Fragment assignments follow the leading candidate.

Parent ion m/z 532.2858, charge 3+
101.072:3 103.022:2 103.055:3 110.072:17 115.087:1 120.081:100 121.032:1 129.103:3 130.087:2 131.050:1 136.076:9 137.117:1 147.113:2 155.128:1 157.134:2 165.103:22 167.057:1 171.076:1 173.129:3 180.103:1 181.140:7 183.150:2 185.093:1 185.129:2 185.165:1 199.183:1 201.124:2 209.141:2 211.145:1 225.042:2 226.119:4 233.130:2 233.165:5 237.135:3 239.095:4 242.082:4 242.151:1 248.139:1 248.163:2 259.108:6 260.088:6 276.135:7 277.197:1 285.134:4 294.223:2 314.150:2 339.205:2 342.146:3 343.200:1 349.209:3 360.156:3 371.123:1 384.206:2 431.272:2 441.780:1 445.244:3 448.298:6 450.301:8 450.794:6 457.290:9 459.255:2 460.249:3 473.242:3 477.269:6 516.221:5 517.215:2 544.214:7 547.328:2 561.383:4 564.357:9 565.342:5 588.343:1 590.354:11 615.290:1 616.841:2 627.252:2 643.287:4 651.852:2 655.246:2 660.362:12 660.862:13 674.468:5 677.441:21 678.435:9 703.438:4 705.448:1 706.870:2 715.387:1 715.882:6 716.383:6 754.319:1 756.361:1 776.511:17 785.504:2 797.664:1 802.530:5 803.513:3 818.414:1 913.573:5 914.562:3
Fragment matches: y_1 +R(+6) = 181.140; y_2 +L = 294.223; y_5 +NGV = 564.357; y_6 +I = 677.441; y_7 +V = 776.511; y_8 +H = 913.573; y_8++ = 457.290; y_10++ +DF = 588.343; y_11++ +G = 616.841; y_12++ +S = 660.362; b_2 +FQ = 276.135; y_2-NH3 = 277.197; y_5-NH3 = 547.328; y_12-NH3++ = 651.852; y_13-H2O++ = 715.387; y_13-NH3++ = 715.882; b_2-NH3 = 259.108; a_2 = 248.139; internal-HV-CO = 209.141; internal-HV = 237.135; internal-SGD = 260.088; internal-FH = 285.134; internal-FHV = 384.206; Q immonium = 101.072; H immonium = 110.072; F immonium = 120.081; y_12++ isotope = 660.862; y_13-NH3++ isotope = 716.383
Putative IDs:
- FQSGDFHVINGVLR(+6)	high, 99%
Theoretical neutral mass: 1593.8359 Da | Precursor mass error: -0.2 ppm | Share of listed intensity explained: 54% | Backbone bonds with an ion: 9 of 13 | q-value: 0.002 | Protein match: Exportin-2 (CSE1L, P55060) | Position in protein: 138-151 | Neutral mass: 1593.836 Da

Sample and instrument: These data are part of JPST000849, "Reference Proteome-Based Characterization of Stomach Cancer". Sample origin: Homo sapiens. Protein cleavage by trypsin. Which instrument and fragmentation? Q Exactive and HCD.